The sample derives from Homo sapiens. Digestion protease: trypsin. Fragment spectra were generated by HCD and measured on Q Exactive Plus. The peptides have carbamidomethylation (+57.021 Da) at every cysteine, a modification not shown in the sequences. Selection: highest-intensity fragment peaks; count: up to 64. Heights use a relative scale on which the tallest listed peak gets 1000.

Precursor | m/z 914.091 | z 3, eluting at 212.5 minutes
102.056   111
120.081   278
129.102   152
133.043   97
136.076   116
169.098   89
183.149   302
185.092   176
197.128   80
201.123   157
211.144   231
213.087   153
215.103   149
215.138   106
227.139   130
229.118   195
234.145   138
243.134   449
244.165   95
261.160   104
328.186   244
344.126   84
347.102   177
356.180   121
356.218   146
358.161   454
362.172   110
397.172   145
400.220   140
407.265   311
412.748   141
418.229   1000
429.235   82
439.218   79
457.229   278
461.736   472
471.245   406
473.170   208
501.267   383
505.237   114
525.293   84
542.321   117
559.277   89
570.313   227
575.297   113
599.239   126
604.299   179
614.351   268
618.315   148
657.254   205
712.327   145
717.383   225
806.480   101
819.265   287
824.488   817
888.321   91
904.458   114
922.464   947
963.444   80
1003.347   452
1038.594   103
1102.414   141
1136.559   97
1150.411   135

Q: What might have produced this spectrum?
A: VDLELFPSPDMECADVPLLT[+79.9663]PSSK (0.95)

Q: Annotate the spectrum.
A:
- imm. E, 102.056
- imm. F, 120.081
- y1-H2O, 129.102
- imm. C(cam), 133.043
- int PL-CO, 183.149
- int PS, 185.092
- int VP, 197.128
- int DL-CO, 201.123
- int PL, 211.144
- int PD, 213.087
- b2, 215.103
- int LE-CO, 215.138
- int DL, 229.118
- y2, 234.145
- int LE, 243.134
- int LF, 261.160
- b3, 328.186
- int PDM, 344.126
- int CAD, 347.102
- int LEL, 356.218
- int DLE, 358.161
- int PSPD, 397.172
- y4-H2O, 400.220
- y8-H3PO4++, 412.748
- y4, 418.229
- a4, 429.235
- b4-H2O, 439.218
- b4, 457.229
- y8++, 461.736
- int DLEL, 471.245
- int PDME, 473.170
- y5-H3PO4, 501.267
- a5, 542.321
- b5, 570.313
- y5, 599.239
- y11++, 604.299
- y6-H3PO4, 614.351
- int PSPDME, 657.254
- y6, 712.327
- b6, 717.383
- y8-H3PO4, 824.488
- y8-H2O, 904.458
- y8, 922.464
- y18-H3PO4++, 963.444
- y10, 1136.559

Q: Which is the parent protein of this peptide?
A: Protein C-ets-1 (ETS1, P14921), residues 19 to 42.

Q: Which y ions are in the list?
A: y2, y4, y5, y6, y8, y10 and y11.

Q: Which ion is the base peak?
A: Ion y4 is the peak at m/z 418.229: the last 4 residues (PSSK), charge 1+.